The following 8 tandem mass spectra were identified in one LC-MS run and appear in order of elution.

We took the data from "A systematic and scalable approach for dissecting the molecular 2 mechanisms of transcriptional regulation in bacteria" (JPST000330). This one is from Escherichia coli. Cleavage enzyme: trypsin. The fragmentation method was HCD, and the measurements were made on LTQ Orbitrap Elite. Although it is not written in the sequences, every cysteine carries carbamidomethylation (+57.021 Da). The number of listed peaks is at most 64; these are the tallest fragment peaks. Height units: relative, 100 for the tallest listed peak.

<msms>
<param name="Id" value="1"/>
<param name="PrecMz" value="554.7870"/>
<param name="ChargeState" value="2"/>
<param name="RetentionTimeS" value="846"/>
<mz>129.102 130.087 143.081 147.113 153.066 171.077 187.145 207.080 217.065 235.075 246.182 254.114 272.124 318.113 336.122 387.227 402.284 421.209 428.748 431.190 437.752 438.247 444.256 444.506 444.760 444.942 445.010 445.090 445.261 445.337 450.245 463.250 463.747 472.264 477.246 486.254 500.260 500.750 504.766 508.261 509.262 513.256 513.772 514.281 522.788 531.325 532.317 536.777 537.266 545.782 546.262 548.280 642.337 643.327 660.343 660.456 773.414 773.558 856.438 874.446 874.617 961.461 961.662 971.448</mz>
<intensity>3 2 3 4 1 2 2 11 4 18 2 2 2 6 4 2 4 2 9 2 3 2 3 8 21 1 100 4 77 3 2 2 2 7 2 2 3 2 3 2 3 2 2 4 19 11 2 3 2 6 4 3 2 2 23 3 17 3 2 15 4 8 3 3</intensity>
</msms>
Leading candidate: M(ox)STIEERVK (confidence 0.99)
Mods: oxidation on M1 | Elemental formula: C45H81N13O17S | Precursor neutral mass: 1107.559 Da | Order not shown by the fragments: M1-S2, I4-E5
Fragment assignments:
129.102 y1-H2O
130.087 y1-NH3
147.113 y1
171.077 b2-CH4SO
207.080 a2
217.065 b2-H2O
235.075 b2
246.182 y2
272.124 b3-CH4SO
318.113 b3-H2O
336.122 b3
387.227 y6 2+
402.284 y3
428.748 y7-H2O 2+
431.190 b4-H2O
437.752 y7 2+
438.247 y7 2+ isotope
472.264 y8-H2O 2+
522.788 prec-CH4SO 2+
531.325 y4
545.782 prec-H2O 2+

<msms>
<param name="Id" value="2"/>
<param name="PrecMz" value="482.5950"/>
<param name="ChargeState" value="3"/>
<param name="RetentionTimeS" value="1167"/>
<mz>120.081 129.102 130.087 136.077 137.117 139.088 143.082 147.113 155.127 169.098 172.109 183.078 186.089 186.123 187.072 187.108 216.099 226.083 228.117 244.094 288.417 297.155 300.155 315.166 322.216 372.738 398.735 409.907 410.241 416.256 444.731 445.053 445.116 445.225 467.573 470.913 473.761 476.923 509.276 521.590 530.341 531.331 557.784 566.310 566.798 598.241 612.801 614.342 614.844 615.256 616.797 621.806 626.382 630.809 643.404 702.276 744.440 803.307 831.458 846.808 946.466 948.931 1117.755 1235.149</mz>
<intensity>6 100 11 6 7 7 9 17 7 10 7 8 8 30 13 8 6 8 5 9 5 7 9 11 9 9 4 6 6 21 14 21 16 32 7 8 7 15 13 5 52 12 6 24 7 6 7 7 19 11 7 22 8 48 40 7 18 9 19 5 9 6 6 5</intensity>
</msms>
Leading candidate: GKENADSTLNRLK (confidence 0.99)
Mods: none | Elemental formula: C59H104N20O22 | Precursor neutral mass: 1444.763 Da | Order not shown by the fragments: G1-K2, N10-L12
Fragment assignments:
129.102 y1-H2O
130.087 y1-NH3
147.113 y1
169.098 b2-NH3
186.089 NA internal
186.123 b2
187.072 AD internal
216.099 EN-CO internal
226.083 EN-H2O internal
244.094 EN internal
297.155 b3-H2O
315.166 b3
322.216 y5 2+
372.738 y6 2+
416.256 y7 2+
473.761 y8 2+
476.923 prec-NH3 3+
509.276 y9 2+
530.341 y4
557.784 y10-NH3 2+
566.310 y10 2+
598.241 b6-NH3

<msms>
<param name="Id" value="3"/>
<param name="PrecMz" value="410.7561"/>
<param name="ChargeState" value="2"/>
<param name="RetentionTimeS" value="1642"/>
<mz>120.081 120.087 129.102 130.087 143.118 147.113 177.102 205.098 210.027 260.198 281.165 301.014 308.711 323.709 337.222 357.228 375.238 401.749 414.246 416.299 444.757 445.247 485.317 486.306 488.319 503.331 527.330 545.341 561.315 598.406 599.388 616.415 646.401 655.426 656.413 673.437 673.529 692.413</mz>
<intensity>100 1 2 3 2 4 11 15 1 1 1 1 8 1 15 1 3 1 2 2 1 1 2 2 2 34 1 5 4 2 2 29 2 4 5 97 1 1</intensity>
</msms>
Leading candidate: FGLSRIK (confidence 0.99)
Mods: none | Elemental formula: C38H65N11O9 | Precursor neutral mass: 819.498 Da | Order not shown by the fragments: none
Fragment assignments:
120.081 immonium F
129.102 y1-H2O
130.087 y1-NH3
147.113 y1
177.102 a2
205.098 b2
260.198 y2
281.165 b5 2+
308.711 y5 2+
337.222 y6 2+
357.228 LSR internal
401.749 prec-H2O 2+
414.246 GLSR internal
416.299 y3
485.317 y4-H2O
486.306 y4-NH3
503.331 y4
561.315 b5
598.406 y5-H2O
599.388 y5-NH3
616.415 y5
655.426 y6-H2O
673.437 y6

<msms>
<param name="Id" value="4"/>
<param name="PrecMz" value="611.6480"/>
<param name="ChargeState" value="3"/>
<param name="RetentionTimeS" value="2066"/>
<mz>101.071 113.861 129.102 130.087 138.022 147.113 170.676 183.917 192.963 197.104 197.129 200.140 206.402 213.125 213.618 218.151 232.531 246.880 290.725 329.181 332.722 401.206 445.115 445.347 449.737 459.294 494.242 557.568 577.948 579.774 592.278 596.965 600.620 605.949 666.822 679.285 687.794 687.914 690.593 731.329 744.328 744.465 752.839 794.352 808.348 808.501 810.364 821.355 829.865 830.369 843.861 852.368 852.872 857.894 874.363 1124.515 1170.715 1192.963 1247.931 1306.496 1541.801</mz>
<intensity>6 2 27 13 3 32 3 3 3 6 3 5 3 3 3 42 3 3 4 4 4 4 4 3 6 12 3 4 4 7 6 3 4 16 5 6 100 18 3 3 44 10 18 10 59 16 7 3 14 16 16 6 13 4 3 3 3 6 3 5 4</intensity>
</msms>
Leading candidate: GRASELQRMETDLQAK (confidence 0.90)
Mods: none | Elemental formula: C74H129N25O27S | Precursor neutral mass: 1831.922 Da | Order not shown by the fragments: G1-D12, L13-Q14
Fragment assignments:
101.071 immonium Q
129.102 y1-H2O
130.087 y1-NH3
147.113 y1
197.104 b2-NH3
200.140 y2-H2O
218.151 y2
329.181 y3-NH3
401.206 ASEL internal
459.294 y4

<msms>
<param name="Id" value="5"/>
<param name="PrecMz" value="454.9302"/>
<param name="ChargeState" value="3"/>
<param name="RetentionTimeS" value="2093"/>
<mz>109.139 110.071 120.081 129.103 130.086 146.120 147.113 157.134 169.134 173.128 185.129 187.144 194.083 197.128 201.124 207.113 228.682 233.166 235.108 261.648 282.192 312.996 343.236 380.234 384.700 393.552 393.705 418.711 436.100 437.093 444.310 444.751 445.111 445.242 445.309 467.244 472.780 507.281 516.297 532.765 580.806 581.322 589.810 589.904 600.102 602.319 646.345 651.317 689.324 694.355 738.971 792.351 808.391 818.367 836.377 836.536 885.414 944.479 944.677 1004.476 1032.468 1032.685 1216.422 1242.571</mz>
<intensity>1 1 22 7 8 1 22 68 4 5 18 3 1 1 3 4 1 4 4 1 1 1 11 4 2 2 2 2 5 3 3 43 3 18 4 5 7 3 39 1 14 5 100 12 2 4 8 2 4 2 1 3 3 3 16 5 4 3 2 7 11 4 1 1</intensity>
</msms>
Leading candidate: ALFSSVRTGTPVK (confidence 0.90)
Mods: none | Elemental formula: C61H103N17O18 | Precursor neutral mass: 1361.769 Da | Order not shown by the fragments: A1-L2, S5-T10, P11-V12
Fragment assignments:
120.081 immonium F
129.103 y1-H2O
130.086 y1-NH3
147.113 y1
157.134 a2
169.134 PV-CO internal
185.129 b2
197.128 PV internal
207.113 FS-CO internal
235.108 FS internal
343.236 y3
393.552 y11 3+
472.780 y9 2+
516.297 y10 2+
581.322 y11-NH3 2+

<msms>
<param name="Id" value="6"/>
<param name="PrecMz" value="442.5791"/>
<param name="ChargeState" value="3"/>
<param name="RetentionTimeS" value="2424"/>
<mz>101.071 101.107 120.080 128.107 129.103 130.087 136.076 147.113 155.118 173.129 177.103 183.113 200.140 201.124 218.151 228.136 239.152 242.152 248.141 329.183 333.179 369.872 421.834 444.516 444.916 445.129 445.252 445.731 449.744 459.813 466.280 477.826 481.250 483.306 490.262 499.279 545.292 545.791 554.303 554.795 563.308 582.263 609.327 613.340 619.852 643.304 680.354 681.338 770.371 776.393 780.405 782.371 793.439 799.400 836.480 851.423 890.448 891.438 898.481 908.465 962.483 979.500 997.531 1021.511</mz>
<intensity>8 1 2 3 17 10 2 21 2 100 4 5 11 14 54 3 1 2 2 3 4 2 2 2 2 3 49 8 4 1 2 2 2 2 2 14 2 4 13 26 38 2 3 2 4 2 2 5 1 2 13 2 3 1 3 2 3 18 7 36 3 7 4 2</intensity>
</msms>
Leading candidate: SLQVVRFYDAK (confidence 0.99)
Mods: none | Elemental formula: C61H96N16O17 | Precursor neutral mass: 1324.715 Da | Order not shown by the fragments: V5-Y8
Fragment assignments:
101.071 immonium Q
101.107 immonium K
120.080 immonium F
129.103 y1-H2O
130.087 y1-NH3
136.076 immonium Y
147.113 y1
173.129 a2
183.113 b2-H2O
200.140 y2-H2O
201.124 b2
218.151 y2
228.136 QV internal
242.152 LQ internal
329.183 b3
333.179 y3
449.744 y7 2+
483.306 QVVR internal
499.279 y8 2+
545.791 b9-H2O 2+
554.303 y9-H2O 2+
554.795 b9 2+
563.308 y9 2+
582.263 RFYD internal
619.852 y10 2+
898.481 y7

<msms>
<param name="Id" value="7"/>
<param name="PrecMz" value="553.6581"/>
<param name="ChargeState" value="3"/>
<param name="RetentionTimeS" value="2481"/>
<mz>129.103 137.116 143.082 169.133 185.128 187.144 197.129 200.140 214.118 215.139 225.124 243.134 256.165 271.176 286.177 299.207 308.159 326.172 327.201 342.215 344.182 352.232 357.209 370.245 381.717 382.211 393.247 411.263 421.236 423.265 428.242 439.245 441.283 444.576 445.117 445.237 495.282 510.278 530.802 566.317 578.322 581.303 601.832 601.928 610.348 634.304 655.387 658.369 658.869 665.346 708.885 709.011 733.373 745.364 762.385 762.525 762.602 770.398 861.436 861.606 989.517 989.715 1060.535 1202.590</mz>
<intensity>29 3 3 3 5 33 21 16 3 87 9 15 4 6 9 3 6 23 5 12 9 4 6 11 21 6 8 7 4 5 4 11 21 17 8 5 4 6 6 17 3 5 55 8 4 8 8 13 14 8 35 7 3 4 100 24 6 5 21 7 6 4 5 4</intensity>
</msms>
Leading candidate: EITIAAAKVPSFRAGK (confidence 0.99)
Mods: none | Elemental formula: C75H127N21O21 | Precursor neutral mass: 1657.952 Da | Order not shown by the fragments: E1-I2, K8-V9, F12-K16
Fragment assignments:
215.139 a2
243.134 b2
439.245 b4-H2O
495.282 y9 2+
510.278 b5-H2O
530.802 y10 2+
566.317 y11 2+
578.322 y5
581.303 b6-H2O
601.832 y12 2+
658.369 y13 2+
658.869 y13 2+ isotope
665.346 y6
708.885 y14 2+
745.364 y7-NH3
762.385 y7

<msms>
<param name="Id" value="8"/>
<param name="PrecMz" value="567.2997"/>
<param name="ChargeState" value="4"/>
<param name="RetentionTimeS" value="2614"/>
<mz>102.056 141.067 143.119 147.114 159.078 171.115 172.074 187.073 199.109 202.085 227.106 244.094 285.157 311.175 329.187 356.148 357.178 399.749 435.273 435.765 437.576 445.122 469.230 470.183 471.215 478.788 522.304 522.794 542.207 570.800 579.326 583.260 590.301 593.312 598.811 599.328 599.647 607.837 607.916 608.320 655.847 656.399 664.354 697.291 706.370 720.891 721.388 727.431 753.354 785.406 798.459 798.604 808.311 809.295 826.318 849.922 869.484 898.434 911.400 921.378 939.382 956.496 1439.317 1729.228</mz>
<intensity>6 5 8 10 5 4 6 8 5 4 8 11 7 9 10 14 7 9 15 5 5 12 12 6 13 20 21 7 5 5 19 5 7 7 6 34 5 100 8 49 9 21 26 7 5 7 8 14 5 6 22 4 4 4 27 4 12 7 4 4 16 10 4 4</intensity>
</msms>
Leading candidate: ADGINPEELLGNSSAAAPRAGKK (confidence 0.99)
Mods: none | Elemental formula: C95H160N30O34 | Precursor neutral mass: 2265.170 Da | Order not shown by the fragments: A1-D2, P6-L10, A16-K22
Fragment assignments:
102.056 immonium E
143.119 GI-CO internal
147.114 y1
159.078 a2
171.115 GI internal
172.074 GN internal
187.073 b2
199.109 PE-CO internal
202.085 NS internal
227.106 PE internal
244.094 b3
285.157 GIN internal
311.175 AAAP internal
329.187 a4
356.148 PEE internal
357.178 b4
399.749 y8 2+
435.273 y9 2+
469.230 PEEL internal
471.215 b5
478.788 y10 2+
522.304 y11 2+
570.800 y12-NH3 2+
579.326 y12 2+
599.328 y18 3+
607.837 y13 2+